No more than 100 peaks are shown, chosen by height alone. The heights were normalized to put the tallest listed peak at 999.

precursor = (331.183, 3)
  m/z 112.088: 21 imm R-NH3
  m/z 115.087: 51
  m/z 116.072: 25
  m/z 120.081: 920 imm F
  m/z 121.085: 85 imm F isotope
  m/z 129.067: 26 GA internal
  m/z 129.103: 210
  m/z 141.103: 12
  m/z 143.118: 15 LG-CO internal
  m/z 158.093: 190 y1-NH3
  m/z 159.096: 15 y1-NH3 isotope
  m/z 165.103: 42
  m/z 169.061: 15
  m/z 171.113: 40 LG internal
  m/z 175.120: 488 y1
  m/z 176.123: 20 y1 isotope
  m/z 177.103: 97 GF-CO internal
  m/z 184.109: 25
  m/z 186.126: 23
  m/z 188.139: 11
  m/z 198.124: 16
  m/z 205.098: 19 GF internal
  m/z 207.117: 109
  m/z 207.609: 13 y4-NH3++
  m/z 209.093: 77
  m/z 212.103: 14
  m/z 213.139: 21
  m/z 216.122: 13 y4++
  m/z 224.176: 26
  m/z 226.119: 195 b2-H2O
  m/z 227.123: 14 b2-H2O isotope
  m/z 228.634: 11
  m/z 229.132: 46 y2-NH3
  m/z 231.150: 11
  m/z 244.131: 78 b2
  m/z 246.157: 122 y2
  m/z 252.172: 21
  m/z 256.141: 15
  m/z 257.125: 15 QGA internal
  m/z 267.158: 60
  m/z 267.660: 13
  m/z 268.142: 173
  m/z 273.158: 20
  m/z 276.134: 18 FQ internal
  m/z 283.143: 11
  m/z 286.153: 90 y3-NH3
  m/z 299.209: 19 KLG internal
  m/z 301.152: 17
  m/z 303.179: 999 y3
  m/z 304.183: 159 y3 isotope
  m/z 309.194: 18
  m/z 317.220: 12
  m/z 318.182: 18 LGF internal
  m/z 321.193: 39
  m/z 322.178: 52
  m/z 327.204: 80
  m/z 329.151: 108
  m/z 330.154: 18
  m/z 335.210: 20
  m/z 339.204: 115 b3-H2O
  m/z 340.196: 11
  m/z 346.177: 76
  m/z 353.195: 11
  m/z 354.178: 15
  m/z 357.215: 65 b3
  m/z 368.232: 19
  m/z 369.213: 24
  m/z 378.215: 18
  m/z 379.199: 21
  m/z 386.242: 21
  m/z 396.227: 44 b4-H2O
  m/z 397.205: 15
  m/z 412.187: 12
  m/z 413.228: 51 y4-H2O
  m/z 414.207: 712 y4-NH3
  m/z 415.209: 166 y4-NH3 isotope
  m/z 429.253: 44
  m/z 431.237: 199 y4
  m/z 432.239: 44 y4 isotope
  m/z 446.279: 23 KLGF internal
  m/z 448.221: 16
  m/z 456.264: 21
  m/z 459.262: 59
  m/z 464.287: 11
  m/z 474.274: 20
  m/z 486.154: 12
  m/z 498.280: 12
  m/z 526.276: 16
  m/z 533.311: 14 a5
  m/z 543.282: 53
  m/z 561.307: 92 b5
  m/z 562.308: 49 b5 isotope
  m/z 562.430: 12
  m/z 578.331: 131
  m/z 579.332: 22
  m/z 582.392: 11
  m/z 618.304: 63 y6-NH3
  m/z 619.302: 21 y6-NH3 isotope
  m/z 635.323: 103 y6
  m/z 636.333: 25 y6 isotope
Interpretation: DKLGFQGAR
Chance of being right: 98%
PTMs: none; Chemical formula: C43H70N14O13; From protein: Dead end protein homolog 1 (DND1, Q8IYX4); Observed mass: 990.527 Da; Order not fixed by the main ion series: D1-K2, G4-F5

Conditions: The material is from Homo sapiens. Enzyme used for proteolysis: trypsin. Acquired with HCD fragmentation.